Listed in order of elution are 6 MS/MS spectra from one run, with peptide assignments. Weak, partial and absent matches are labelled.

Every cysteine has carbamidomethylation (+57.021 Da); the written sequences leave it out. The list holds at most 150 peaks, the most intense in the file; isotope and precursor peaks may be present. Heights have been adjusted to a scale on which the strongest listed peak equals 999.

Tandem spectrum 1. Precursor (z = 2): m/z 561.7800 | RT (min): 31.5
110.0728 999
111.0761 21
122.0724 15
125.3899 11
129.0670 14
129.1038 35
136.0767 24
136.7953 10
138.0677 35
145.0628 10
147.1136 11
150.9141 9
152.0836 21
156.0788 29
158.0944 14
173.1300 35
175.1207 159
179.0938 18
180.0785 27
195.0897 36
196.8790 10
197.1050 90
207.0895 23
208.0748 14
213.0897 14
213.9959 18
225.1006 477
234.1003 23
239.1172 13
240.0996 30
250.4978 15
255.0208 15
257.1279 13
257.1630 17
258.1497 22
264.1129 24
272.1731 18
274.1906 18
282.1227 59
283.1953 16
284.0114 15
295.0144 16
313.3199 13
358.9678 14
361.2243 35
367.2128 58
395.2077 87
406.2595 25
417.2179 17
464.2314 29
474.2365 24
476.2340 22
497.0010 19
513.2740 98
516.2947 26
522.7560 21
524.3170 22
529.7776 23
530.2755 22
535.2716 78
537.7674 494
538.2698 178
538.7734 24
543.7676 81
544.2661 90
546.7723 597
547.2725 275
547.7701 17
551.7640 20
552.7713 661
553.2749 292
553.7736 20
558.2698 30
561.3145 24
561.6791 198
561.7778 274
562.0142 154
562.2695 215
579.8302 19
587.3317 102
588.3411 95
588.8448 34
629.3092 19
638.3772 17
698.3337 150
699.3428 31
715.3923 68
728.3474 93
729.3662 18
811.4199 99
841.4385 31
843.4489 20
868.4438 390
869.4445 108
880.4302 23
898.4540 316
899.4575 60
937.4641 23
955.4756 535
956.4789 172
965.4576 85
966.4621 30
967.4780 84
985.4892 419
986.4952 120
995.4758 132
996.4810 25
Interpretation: HSSIHHNYK, 0.98
Modified residues: none
Peak labels:
* 110.0728 = immonium H
* 111.0761 = immonium H iso1
* 129.1038 = y1-H2O
* 136.0767 = immonium Y
* 147.1136 = y1
* 197.1050 = a2
* 207.0895 = b2-H2O
* 225.1006 = b2
* 544.2661 = b5-H2O
* 552.7713 = prec-H2O^2+
* 553.2749 = prec-H2O^2+ iso1
* 553.7736 = prec-H2O^2+ iso2
* 561.7778 = prec^2+
* 698.3337 = y5
* 699.3428 = y5 iso1
* 811.4199 = y6
* 880.4302 = y7-H2O
* 898.4540 = y7
* 899.4575 = y7 iso1
* 967.4780 = y8-H2O
* 985.4892 = y8
* 986.4952 = y8 iso1

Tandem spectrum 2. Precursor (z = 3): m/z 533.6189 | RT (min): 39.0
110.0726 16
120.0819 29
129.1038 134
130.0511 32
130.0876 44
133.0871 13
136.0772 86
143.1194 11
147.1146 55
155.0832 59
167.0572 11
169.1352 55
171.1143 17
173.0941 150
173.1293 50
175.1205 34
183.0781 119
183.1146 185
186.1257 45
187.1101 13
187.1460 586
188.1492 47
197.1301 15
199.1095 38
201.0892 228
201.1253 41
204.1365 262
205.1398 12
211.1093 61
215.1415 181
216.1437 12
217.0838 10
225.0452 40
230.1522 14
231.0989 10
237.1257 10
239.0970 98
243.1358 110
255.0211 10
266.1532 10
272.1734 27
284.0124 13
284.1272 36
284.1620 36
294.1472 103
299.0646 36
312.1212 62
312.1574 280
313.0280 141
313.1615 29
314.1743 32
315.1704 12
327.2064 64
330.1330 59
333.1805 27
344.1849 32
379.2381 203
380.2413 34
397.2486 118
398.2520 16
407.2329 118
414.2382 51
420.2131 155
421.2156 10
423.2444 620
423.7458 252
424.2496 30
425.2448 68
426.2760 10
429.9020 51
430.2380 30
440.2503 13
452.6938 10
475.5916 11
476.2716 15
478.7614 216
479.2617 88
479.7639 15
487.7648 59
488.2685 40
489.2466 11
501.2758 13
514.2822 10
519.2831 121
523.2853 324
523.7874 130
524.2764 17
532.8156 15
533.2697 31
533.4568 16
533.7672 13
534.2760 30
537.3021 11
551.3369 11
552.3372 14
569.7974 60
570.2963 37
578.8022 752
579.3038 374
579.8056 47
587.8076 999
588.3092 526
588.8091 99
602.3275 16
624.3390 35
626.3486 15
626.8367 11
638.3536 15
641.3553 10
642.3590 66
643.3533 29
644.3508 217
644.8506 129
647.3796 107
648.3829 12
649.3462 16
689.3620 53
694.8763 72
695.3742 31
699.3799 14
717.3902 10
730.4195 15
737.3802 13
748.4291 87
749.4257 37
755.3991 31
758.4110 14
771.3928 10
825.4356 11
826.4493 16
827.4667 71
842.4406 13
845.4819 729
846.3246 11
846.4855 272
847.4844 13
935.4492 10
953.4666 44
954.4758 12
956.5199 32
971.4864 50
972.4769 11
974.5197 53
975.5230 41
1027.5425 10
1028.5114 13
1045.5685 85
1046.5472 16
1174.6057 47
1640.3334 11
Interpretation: [Gln->pyro-Glu]-QVTIEAEPTKVSEGK, 0.99
Modified residues: cyclisation to pyroglutamate on the N-terminus
Peak labels:
* 129.1038 = y1-H2O
* 130.0876 = y1-NH3
* 147.1146 = y1
* 171.1143 = internal PT-CO
* 173.0941 = internal EA-CO
* 173.1293 = internal VT-CO
* 183.0781 = internal EA-H2O
* 183.1146 = a2
* 186.1257 = y2-H2O
* 187.1101 = y2-NH3
* 187.1460 = internal TI-CO
* 188.1492 = internal TI-CO iso1
* 197.1301 = internal TI-H2O
* 199.1095 = internal PT
* 201.0892 = internal EA
* 201.1253 = internal VT
* 204.1365 = y2
* 205.1398 = y2 iso1
* 211.1093 = b2
* 215.1415 = internal TI
* 216.1437 = internal TI iso1
* 217.0838 = internal SE
* 230.1522 = internal TK
* 243.1358 = internal IE
* 284.1620 = a3
* 294.1472 = b3-H2O
* 312.1212 = internal EAE-H2O
* 312.1574 = b3
* 313.1615 = b3 iso1
* 314.1743 = internal IEA
* 315.1704 = y3-H2O
* 327.2064 = internal PTK
* 330.1330 = internal EAE
* 333.1805 = y3
* 344.1849 = internal TIE
* 397.2486 = a4
* 398.2520 = a4 iso1
* 407.2329 = b4-H2O
* 414.2382 = y8-H2O^2+
* 420.2131 = y4
* 421.2156 = y4 iso1
* 423.2444 = y8^2+
* 423.7458 = y8^2+ iso1
* 424.2496 = y8^2+ iso2
* 425.2448 = b4
* 426.2760 = internal PTKV
* 429.9020 = y12^3+
* 430.2380 = y12^3+ iso1
* 478.7614 = y9-H2O^2+
* 479.2617 = y9-H2O^2+ iso1
* 479.7639 = y9-H2O^2+ iso2
* 487.7648 = y9^2+
* 488.2685 = y9^2+ iso1
* 501.2758 = y5-H2O
* 514.2822 = y10-H2O^2+
* 519.2831 = y5
* 523.2853 = y10^2+
* 523.7874 = y10^2+ iso1
* 578.8022 = y11-H2O^2+
* 579.3038 = y11-H2O^2+ iso1
* 579.8056 = y11-H2O^2+ iso2
* 587.8076 = y11^2+
* 588.3092 = y11^2+ iso1
* 588.8091 = y11^2+ iso2
* 644.3508 = y12^2+
* 644.8506 = y12^2+ iso1
* 647.3796 = y6
* 648.3829 = y6 iso1
* 689.3620 = b13-H2O^2+
* 694.8763 = y13^2+
* 695.3742 = y13^2+ iso1
* 730.4195 = y7-H2O
* 748.4291 = y7
* 749.4257 = y7 iso1
* 827.4667 = y8-H2O
* 845.4819 = y8
* 846.4855 = y8 iso1
* 847.4844 = y8 iso2
* 935.4492 = b9-NH3
* 956.5199 = y9-H2O
* 974.5197 = y9
* 975.5230 = y9 iso1
* 1045.5685 = y10
* 1174.6057 = y11

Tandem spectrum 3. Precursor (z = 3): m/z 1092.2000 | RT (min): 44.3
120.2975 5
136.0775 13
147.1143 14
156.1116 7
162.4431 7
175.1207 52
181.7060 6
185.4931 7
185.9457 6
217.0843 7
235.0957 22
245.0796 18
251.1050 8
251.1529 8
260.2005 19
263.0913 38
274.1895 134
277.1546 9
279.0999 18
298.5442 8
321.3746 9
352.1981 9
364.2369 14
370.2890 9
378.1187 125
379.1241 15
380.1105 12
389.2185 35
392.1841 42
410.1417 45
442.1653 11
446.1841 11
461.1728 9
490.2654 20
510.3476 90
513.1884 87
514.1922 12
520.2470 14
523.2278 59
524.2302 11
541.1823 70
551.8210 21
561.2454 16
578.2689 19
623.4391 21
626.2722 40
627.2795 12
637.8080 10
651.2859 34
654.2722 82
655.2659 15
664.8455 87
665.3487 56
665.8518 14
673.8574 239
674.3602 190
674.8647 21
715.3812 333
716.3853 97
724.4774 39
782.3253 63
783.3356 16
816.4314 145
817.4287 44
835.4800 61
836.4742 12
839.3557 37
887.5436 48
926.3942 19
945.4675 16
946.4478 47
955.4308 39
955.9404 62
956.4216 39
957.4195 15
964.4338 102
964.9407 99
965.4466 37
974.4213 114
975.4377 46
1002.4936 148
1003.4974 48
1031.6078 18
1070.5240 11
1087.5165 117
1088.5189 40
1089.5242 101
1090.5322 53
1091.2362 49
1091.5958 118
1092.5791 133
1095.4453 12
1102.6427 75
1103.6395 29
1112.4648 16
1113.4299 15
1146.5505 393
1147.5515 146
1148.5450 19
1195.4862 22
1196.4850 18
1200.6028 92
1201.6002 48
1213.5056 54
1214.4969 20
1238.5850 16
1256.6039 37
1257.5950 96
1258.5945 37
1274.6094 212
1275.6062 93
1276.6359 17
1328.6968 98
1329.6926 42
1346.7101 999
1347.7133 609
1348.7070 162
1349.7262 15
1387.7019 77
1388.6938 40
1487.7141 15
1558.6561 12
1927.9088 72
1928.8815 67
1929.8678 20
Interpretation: [Acetyl]-ISSNTAGKTLFGKMMDYLQGSGETPQTDVR, 0.50 / ISSNTAGK[Acetyl]TLFGKMMDYLQGSGETPQTDVR, 0.25 / ISSNTAGKTLFGK[Acetyl]MMDYLQGSGETPQTDVR, 0.10
The peaks do not settle the modification site.
Peak labels for the first candidate:
* 136.0775 = immonium Y
* 175.1207 = y1
* 274.1895 = y2
* 378.1187 = internal MMD
* 379.1241 = internal MMD iso1
* 389.2185 = y3
* 392.1841 = internal DYL
* 410.1417 = internal MDY
* 490.2654 = y4
* 520.2470 = internal DYLQ
* 523.2278 = internal MDYL
* 524.2302 = internal MDYL iso1
* 541.1823 = internal MMDY
* 637.8080 = y12^2+
* 715.3812 = y6
* 716.3853 = y6 iso1
* 816.4314 = y7
* 817.4287 = y7 iso1
* 945.4675 = y8
* 955.4308 = y17-H2O^2+
* 955.9404 = y17-H2O^2+ iso1
* 964.4338 = y17^2+
* 964.9407 = y17^2+ iso1
* 965.4466 = y17^2+ iso2
* 1002.4936 = y9
* 1003.4974 = y9 iso1
* 1089.5242 = y10
* 1090.5322 = y10 iso1
* 1146.5505 = y11
* 1147.5515 = y11 iso1
* 1148.5450 = y11 iso2
* 1256.6039 = y12-H2O
* 1257.5950 = y12-NH3
* 1258.5945 = y12-NH3 iso1
* 1274.6094 = y12
* 1275.6062 = y12 iso1
* 1387.7019 = y13
* 1388.6938 = y13 iso1

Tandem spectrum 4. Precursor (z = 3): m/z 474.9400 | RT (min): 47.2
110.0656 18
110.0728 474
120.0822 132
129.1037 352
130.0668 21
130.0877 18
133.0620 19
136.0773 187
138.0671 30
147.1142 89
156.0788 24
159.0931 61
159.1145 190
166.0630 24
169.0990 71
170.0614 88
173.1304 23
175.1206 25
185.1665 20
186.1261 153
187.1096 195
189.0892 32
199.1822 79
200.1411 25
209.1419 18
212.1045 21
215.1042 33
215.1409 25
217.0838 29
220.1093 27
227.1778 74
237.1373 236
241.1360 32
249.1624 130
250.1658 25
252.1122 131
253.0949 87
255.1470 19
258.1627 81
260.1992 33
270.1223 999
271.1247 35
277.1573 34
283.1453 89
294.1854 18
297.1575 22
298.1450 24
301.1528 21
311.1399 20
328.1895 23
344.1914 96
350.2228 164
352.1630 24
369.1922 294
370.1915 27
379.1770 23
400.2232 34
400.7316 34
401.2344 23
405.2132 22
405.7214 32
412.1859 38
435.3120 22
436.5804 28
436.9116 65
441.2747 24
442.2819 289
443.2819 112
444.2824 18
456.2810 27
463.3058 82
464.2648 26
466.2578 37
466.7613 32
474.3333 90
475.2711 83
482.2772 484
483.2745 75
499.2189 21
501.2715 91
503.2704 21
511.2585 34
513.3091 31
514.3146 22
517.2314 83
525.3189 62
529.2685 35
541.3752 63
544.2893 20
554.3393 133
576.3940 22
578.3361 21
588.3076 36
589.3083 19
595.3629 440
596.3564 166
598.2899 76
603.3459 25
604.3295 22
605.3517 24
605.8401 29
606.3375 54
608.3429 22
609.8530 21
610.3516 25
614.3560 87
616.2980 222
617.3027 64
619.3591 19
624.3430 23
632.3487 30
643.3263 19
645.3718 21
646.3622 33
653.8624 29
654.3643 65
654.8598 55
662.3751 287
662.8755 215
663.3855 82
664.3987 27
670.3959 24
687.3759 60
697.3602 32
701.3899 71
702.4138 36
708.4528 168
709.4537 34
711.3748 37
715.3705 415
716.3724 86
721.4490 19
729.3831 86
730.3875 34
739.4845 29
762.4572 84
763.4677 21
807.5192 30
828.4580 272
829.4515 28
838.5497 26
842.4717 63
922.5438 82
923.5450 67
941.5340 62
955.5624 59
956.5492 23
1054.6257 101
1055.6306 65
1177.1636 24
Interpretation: VSEGKDVLLLVHN, 0.99
Modified residues: none
Peak labels:
* 110.0728 = immonium H
* 133.0620 = y1
* 159.1145 = a2
* 169.0990 = b2-H2O
* 186.1261 = internal GK
* 187.1096 = b2
* 189.0892 = internal SE-CO
* 199.1822 = internal LL-CO
* 209.1419 = internal VH-CO
* 215.1042 = internal DV
* 217.0838 = internal SE
* 227.1778 = internal LL
* 237.1373 = internal VH
* 252.1122 = y2-H2O
* 253.0949 = y2-NH3
* 270.1223 = y2
* 271.1247 = y2 iso1
* 298.1450 = b3-H2O
* 301.1528 = internal GKD
* 328.1895 = internal DVL
* 350.2228 = internal LVH
* 352.1630 = y3-NH3
* 369.1922 = y3
* 400.2232 = internal GKDV
* 405.7214 = b8-H2O^2+
* 441.2747 = internal DVLL
* 463.3058 = internal LLVH
* 464.2648 = y4-H2O
* 482.2772 = y4
* 501.2715 = b5
* 554.3393 = y10^2+
* 578.3361 = y5-NH3
* 588.3076 = a6
* 589.3083 = a6 iso1
* 595.3629 = y5
* 598.2899 = b6-H2O
* 609.8530 = y11-H2O^2+
* 610.3516 = y11-H2O^2+ iso1
* 616.2980 = b6
* 617.3027 = b6 iso1
* 653.8624 = y12-NH3^2+
* 662.3751 = y12^2+
* 662.8755 = y12^2+ iso1
* 687.3759 = a7
* 697.3602 = b7-H2O
* 708.4528 = y6
* 709.4537 = y6 iso1
* 715.3705 = b7
* 716.3724 = b7 iso1
* 807.5192 = y7
* 828.4580 = b8
* 922.5438 = y8
* 923.5450 = y8 iso1
* 941.5340 = b9
* 1054.6257 = b10
* 1055.6306 = b10 iso1

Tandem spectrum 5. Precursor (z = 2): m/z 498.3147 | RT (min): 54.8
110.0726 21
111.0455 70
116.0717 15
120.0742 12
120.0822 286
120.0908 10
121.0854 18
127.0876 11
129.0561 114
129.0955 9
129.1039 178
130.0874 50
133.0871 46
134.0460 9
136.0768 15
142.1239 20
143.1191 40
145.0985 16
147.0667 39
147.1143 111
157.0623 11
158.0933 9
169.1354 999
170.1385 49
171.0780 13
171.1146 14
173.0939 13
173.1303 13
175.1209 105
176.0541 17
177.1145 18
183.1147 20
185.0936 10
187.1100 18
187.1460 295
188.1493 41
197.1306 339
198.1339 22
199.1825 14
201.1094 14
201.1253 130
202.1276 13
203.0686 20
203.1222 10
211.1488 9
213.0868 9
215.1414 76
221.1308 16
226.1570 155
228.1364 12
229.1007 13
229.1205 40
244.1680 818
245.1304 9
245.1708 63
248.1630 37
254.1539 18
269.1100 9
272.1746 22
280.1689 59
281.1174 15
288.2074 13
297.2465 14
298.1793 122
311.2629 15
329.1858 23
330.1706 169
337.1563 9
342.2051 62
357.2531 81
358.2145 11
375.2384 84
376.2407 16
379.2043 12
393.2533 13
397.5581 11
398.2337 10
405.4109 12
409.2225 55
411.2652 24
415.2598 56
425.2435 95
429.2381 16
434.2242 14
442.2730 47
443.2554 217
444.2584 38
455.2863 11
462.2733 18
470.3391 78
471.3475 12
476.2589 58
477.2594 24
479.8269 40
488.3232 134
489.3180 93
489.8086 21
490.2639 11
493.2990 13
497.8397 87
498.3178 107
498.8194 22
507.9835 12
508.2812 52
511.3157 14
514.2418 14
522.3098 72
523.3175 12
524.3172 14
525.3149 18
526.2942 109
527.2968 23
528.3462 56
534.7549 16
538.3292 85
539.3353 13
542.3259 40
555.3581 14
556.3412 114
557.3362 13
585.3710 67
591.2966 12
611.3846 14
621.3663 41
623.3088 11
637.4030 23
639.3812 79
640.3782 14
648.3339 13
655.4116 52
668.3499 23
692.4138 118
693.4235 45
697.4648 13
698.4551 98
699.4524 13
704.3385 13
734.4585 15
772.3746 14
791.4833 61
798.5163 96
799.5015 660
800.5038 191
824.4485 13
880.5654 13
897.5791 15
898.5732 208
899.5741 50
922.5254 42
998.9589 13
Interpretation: PVTLN[Deamidated]LLPK, 0.99
Modified residues: deamidation on N5
Peak labels:
* 129.1039 = y1-H2O
* 130.0874 = y1-NH3
* 147.1143 = y1
* 169.1354 = a2
* 170.1385 = a2 iso1
* 173.1303 = internal VT-CO
* 183.1147 = internal VT-H2O
* 187.1460 = internal TL-CO
* 188.1493 = internal TL-CO iso1
* 197.1306 = b2
* 198.1339 = b2 iso1
* 201.1253 = internal VT
* 202.1276 = internal VT iso1
* 215.1414 = internal TL
* 226.1570 = y2-H2O
* 229.1205 = internal LN[Deamidated]
* 244.1680 = y2
* 245.1708 = y2 iso1
* 280.1689 = b3-H2O
* 298.1793 = b3
* 330.1706 = internal TLN[Deamidated]
* 342.2051 = internal LN[Deamidated]L
* 357.2531 = y3
* 393.2533 = b4-H2O
* 411.2652 = b4
* 429.2381 = internal VTLN[Deamidated]
* 443.2554 = internal TLN[Deamidated]L
* 444.2584 = internal TLN[Deamidated]L iso1
* 470.3391 = y4
* 498.3178 = prec^2+
* 498.8194 = prec^2+ iso1
* 508.2812 = b5-H2O
* 526.2942 = b5
* 527.2968 = b5 iso1
* 585.3710 = y5
* 611.3846 = a6
* 621.3663 = b6-H2O
* 639.3812 = b6
* 698.4551 = y6
* 699.4524 = y6 iso1
* 734.4585 = b7-H2O
* 799.5015 = y7
* 800.5038 = y7 iso1
* 880.5654 = y8-H2O
* 898.5732 = y8
* 899.5741 = y8 iso1

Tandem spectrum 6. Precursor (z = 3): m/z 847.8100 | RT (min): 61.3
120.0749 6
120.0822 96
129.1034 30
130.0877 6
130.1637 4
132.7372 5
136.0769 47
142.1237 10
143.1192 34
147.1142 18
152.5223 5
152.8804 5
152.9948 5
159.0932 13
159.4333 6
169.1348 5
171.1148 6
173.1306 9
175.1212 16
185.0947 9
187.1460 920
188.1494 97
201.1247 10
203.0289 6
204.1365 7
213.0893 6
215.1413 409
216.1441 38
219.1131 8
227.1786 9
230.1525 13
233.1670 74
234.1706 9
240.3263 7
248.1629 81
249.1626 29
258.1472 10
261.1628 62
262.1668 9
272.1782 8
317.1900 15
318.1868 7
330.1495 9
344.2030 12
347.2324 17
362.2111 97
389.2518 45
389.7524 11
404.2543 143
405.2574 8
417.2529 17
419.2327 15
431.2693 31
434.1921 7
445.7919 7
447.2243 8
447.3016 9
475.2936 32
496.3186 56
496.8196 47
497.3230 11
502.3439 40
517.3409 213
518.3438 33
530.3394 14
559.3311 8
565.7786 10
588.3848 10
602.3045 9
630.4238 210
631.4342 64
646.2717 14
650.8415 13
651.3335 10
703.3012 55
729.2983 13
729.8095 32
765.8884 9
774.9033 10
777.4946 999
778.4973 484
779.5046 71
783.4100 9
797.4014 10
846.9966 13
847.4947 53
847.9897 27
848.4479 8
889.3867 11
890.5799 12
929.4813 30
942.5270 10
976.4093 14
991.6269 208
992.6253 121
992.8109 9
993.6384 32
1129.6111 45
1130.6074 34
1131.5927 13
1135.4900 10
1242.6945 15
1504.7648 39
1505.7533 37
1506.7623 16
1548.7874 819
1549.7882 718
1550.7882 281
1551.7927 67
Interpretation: PMSHRLQLSETNRTLFLLGVTK, 0.90
Modified residues: none
Peak labels:
* 120.0822 = immonium F
* 129.1034 = y1-H2O
* 130.0877 = y1-NH3
* 143.1192 = internal LG-CO
* 147.1142 = y1
* 171.1148 = internal LG
* 173.1306 = internal LS-CO
* 187.1460 = internal TL-CO
* 188.1494 = internal TL-CO iso1
* 201.1247 = internal LS
* 215.1413 = internal TL
* 216.1441 = internal TL iso1
* 227.1786 = internal LL
* 230.1525 = y2-H2O
* 233.1670 = internal LF-CO
* 234.1706 = internal LF-CO iso1
* 248.1629 = y2
* 258.1472 = internal GVT
* 261.1628 = internal LF
* 262.1668 = internal LF iso1
* 344.2030 = internal TLF-H2O
* 347.2324 = y3
* 362.2111 = internal TLF
* 389.2518 = y7^2+
* 389.7524 = y7^2+ iso1
* 404.2543 = y4
* 405.2574 = y4 iso1
* 431.2693 = internal FLLG
* 445.7919 = y8^2+
* 475.2936 = internal TLFL
* 496.3186 = y9^2+
* 496.8196 = y9^2+ iso1
* 497.3230 = y9^2+ iso2
* 517.3409 = y5
* 518.3438 = y5 iso1
* 630.4238 = y6
* 777.4946 = y7
* 778.4973 = y7 iso1
* 779.5046 = y7 iso2
* 890.5799 = y8
* 991.6269 = y9
* 992.6253 = y9 iso1

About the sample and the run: The material is from Homo sapiens. Tandem mass spectra were obtained by HCD.